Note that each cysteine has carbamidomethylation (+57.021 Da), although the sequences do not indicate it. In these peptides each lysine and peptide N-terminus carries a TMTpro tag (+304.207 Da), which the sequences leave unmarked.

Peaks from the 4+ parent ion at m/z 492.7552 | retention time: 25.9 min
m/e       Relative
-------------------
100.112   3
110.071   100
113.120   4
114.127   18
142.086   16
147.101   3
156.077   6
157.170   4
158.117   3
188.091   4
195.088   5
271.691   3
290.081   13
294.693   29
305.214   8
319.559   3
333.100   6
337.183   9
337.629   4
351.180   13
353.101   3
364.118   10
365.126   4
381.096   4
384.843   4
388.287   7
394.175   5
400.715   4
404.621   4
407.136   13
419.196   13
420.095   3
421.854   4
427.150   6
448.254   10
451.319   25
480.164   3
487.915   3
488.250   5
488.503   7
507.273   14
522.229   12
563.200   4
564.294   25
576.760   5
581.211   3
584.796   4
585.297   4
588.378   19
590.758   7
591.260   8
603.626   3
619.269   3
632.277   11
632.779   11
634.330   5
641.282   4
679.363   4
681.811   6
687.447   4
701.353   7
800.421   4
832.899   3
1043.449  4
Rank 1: SDGHVY(+79.97)HTVHK
Conf.: firm, 99%
PTMs: phosphorylation on Y6
Molecular formula: C72[13C]14H133N20[15N]4O26P
Error: +0.3 ppm
Intensity explained: 65%
Backbone bonds with an ion: 9 of 10
Protein: Sodium-dependent phosphate transporter 2 (SLC20A2, Q08357)
Organism: Homo sapiens
Assignments: 110.07 = Imm-H | 195.09 = GH internal | 294.69 = y2^2 | 305.21 = intact tag | 351.18 = b4^2 | 353.10 = Y(+79.97)H-CO internal | 381.10 = Y(+79.97)H internal | 394.18 = b7^3 | 400.72 = b5^2 | 451.32 = y1 | 480.16 = HVY(+79.97) internal | 487.92 = y9^3 | 488.25 = parent-H2O^4 | 488.50 = parent-NH3^4 | 507.27 = b2 | 522.23 = b6^2 | 564.29 = b3 | 581.21 = VY(+79.97)HT internal | 584.80 = y6^2 | 585.30 = y6^2 iso1 | 588.38 = y2 | 590.76 = b7^2 | 591.26 = b7^2 iso1 | 632.28 = b8-H2O^2 | 632.78 = b8-H2O^2 iso1 | 634.33 = y7^2 | 641.28 = b8^2 | 681.81 = b9-H2O^2 | 687.45 = y3 | 701.35 = b4 | 800.42 = b5 | 1043.45 = b6

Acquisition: In terms of species, the sample is from Homo sapiens. Proteolytic enzyme: trypsin. For these measurements the instrument was Orbitrap Exploris 480 and fragmentation was done by HCD.